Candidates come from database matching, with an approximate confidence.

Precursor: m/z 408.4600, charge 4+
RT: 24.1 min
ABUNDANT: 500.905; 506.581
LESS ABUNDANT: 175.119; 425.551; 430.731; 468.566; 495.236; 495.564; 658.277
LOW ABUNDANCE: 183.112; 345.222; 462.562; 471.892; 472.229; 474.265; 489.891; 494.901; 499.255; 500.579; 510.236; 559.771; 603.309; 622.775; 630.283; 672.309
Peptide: LNEREETREEAVR
Match probability: 90%
Other contenders: none close
PTMs: none | Elemental formula: C65H111N23O26 | Precursor mass error: +2.3 ppm | Matched intensity: 67% | Bond coverage: 9 of 12 | Taxon: Homo sapiens | Precursor neutral mass: 1629.811 Da | Order not shown by the fragments: T7-R8, A11-V12
Fragment ions: {"y1": 175.119, "y3": 345.222, "y4": 474.265, "y5": 603.309, "y7(2+)": 430.731, "y9(2+)": 559.771, "y10(3+)": 425.551, "y11(3+)": 468.566, "y12(3+)": 506.581}

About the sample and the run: Sample origin: Homo sapiens. Fragmented by HCD.